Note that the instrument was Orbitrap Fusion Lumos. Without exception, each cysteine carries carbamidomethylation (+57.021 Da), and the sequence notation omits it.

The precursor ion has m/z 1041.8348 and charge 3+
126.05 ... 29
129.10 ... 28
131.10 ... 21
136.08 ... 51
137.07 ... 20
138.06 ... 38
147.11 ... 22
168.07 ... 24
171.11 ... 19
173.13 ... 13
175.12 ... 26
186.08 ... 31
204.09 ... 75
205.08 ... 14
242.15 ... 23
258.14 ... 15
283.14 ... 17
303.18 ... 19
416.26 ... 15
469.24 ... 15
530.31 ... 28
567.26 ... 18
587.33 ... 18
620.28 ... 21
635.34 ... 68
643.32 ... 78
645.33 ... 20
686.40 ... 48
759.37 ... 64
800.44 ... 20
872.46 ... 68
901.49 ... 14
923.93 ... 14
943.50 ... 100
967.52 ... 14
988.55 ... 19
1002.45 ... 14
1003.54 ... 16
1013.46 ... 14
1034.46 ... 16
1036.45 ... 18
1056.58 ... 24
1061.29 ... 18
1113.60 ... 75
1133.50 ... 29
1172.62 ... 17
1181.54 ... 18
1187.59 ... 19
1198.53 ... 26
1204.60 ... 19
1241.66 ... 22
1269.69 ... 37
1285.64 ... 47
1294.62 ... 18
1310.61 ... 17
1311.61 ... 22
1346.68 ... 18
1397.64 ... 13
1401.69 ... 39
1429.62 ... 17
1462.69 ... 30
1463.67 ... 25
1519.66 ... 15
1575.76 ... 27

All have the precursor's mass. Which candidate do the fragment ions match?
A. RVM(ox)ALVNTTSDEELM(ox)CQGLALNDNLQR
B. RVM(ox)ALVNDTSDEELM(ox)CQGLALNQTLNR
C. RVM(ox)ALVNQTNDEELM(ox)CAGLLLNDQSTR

Pick A, RVM(ox)ALVNTTSDEELM(ox)CQGLALNDNLQR.

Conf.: confident, 99%
Fragment assignments: 175.12 (y1) | 242.15 (int GLA) | 303.18 (y2) | 416.26 (y3) | 530.31 (y4) | 587.33 (b5) | 645.33 (y5) | 686.40 (b6) | 759.37 (y6) | 800.44 (b7) | 872.46 (y7) | 901.49 (b8) | 943.50 (y8) | 1034.46 (b18++) | 1056.58 (y9) | 1113.60 (y10) | 1204.60 (b11) | 1241.66 (y11) | 1401.69 (y12) | 1462.69 (b13) | 1463.67 (b13 iso1) | 1575.76 (b14)